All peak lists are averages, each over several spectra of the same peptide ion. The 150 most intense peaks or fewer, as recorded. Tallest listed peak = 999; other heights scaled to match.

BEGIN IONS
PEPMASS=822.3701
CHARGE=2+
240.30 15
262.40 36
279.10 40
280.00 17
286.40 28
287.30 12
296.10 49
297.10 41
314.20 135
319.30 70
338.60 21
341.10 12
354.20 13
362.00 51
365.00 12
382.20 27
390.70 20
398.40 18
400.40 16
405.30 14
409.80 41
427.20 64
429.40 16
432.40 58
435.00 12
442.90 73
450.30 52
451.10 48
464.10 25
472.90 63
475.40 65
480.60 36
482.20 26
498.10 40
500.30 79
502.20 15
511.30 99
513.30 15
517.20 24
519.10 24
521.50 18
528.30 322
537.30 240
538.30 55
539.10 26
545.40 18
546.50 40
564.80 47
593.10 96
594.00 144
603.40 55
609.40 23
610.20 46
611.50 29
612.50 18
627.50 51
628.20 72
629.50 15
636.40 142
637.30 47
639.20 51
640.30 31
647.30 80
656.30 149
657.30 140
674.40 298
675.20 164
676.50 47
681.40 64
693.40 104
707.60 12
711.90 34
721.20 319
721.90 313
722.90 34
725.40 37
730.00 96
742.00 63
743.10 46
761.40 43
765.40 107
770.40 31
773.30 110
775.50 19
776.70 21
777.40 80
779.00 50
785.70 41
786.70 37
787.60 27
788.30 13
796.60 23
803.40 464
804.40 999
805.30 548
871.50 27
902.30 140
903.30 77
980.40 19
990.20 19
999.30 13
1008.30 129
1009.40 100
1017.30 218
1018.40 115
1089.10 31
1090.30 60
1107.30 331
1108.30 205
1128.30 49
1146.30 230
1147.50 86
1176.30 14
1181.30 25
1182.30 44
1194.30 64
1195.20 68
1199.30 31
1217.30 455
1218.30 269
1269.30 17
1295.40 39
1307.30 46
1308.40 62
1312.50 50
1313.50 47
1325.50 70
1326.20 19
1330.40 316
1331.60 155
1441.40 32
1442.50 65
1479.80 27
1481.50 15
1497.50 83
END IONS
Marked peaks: y5 = 537.30, y6 = 636.40, y7 = 773.30, y8 = 902.30, y9 = 1017.30, y10 = 1146.30, y11 = 1217.30, y12 = 1330.40, y13^2 = 730.00, y14^2 = 765.40, b3 = 314.20, b4 = 427.20, b5 = 498.10, b9 = 1008.30, b10 = 1107.30, b11 = 1194.30, b12 = 1325.50, b14 = 1497.50, y5-H2O = 519.10, y10-H2O = 1128.30, y11-H2O = 1199.30, y12-H2O = 1312.50, b3-H2O = 296.10, b6-NH3 = 610.20, b10-NH3 = 1090.30, b12-NH3 = 1308.40, y5+i = 538.30, y6+i = 637.30, y8+i = 903.30, b9+i = 1009.40, y9+i = 1018.40, b10+i = 1108.30, y10+i = 1147.50, y11+i = 1218.30, y12+i = 1331.60
Plausible peptides:
* NAQLAEDEHVSMGDK [confident]
Modified residues: none
Molecular formula: C66H106N20O27S
Theoretical neutral mass: 1642.7257 Da
Bonds covered: 13 of 14
Order taken from the database: G13-D14

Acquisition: The origin of the sample is Schizosaccharomyces pombe. The fragments were produced by CID. Fragment m/z values are accurate only to about 0.5.